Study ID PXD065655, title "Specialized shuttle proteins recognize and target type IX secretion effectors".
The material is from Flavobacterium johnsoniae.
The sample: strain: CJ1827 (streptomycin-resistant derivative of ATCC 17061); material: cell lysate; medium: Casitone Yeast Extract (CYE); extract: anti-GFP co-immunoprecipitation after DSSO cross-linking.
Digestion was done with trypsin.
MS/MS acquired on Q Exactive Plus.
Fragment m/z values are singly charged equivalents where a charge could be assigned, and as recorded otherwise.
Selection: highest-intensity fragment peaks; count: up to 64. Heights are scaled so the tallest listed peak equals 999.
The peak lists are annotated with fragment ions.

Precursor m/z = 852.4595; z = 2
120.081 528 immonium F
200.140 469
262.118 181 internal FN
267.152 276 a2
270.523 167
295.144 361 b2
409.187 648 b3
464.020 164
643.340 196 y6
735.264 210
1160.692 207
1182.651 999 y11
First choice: FFNLPVSQKPIQTAN
Certainty: 90%
PTMs: none | Monoisotopic mass: 1702.9043 Da | Error: +0.1 ppm | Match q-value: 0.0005 | Protein: Uncharacterized protein (SAMN05444388_10860, A0A1M5R951) | Position in protein: 275-289 | Species: Flavobacterium johnsoniae | Precursor neutral mass: 1702.904 Da | Peptide ends: one end was not made by the enzyme | Residues the ladder does not order: P5-K9, P10-N15